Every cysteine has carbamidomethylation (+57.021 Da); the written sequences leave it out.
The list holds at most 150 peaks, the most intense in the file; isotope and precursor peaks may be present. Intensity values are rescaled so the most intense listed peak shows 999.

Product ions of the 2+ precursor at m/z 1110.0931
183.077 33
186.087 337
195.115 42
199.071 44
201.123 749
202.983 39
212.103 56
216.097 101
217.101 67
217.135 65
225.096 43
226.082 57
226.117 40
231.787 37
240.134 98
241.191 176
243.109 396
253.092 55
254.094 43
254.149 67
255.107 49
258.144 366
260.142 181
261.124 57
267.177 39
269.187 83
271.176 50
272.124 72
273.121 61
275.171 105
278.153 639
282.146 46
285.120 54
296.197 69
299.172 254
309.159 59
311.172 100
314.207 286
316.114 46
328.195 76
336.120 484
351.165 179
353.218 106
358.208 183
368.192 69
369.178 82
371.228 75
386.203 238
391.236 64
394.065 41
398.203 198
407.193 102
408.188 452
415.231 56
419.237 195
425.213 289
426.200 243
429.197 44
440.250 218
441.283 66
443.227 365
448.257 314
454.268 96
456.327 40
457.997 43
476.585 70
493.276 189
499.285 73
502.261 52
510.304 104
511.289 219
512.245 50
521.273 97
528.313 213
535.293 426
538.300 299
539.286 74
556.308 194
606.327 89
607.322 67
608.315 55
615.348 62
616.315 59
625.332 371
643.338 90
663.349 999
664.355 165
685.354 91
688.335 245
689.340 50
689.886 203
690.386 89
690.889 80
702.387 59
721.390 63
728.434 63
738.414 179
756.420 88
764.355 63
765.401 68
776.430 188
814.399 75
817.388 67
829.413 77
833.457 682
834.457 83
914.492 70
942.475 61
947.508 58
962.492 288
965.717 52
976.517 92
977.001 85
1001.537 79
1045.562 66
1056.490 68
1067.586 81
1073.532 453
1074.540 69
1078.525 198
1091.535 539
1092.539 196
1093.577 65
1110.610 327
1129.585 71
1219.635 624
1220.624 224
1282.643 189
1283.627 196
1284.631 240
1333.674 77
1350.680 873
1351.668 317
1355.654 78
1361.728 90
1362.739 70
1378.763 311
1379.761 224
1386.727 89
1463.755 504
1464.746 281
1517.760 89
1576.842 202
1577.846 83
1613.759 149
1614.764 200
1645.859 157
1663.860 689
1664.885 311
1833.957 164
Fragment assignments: y2+ at 278.153 | y3+ at 391.236 | y4+ at 448.257 | y5+ at 535.293 | y6+ at 606.327 | y7+ at 663.349 | y8+ at 776.430 | y9+ at 833.457 | y10+ at 962.492 | y11+ at 1091.535 | y12+ at 1219.635 | y13+ at 1350.680 | y14+ at 1463.755 | y15+ at 1576.842 | y16+ at 1663.860 | y18+ at 1833.957 | b2+ at 201.123 | b3+ at 258.144 | b4+ at 386.203 | b5+ at 443.227 | b6+ at 556.308 | b7+ at 643.338 | b8+ at 756.420 | b13+ at 1386.727 | y2-H2O+ at 260.142 | y2-NH3+ at 261.124 | y11-H2O+ at 1073.532 | y16-H2O+ at 1645.859 | b3-H2O+ at 240.134 | b4-H2O+ at 368.192 | b4-NH3+ at 369.178 | b5-H2O+ at 425.213 | b5-NH3+ at 426.200 | b6-H2O+ at 538.300 | b6-NH3+ at 539.286 | b7-H2O+ at 625.332 | b8-H2O+ at 738.414 | b13-NH3++ at 685.354 | a4+ at 358.208 | a5+ at 415.231 | a6+ at 528.313 | a7+ at 615.348 | int GQ at 186.087 | int GAS at 216.097 | int GQG at 243.109 | int GASG at 273.121 | int ISL-H2O at 296.197 | int LGQ at 299.172 | int ISL at 314.207 | int EEG at 316.114 | int GISL at 371.228 | int EEGI at 429.197 | y7+ isotope at 664.355 | y9+ isotope at 834.457 | y11-H2O+ isotope at 1074.540 | y11+ isotope at 1092.539 | y14+ isotope at 1464.746 | y15+ isotope at 1577.846
Sequence: SLGQGISLIMKEEGIGASGLMK [firm]
PTMs: none
Calculated monoisotopic mass: 2218.1701 Da
Cleavages seen: 19 of 21
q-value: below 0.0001
Protein match: Mitochondrial phosphate transporter (LMXM_34_4430, E9B6X2)
Residues: 61-82
Protein's organism: Leishmania mexicana
Measured neutral mass: 2218.172 Da
Order not shown by the fragments: S1-L2, M21-K22

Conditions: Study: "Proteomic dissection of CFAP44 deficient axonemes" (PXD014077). Origin (species): Leishmania mexicana MHOM/GT/2001/U1103. Experimental condition: strain: MHOM/GT/2001/U1103 Cas9 T7; material: flagellar skeletons (axonemes) of promastigotes; genotype: parental (Cas9 T7); extract: detergent- and salt-insoluble flagellar skeleton fraction. The protease used was trypsin. Spectra were acquired by HCD fragmentation; the instrument was Q Exactive.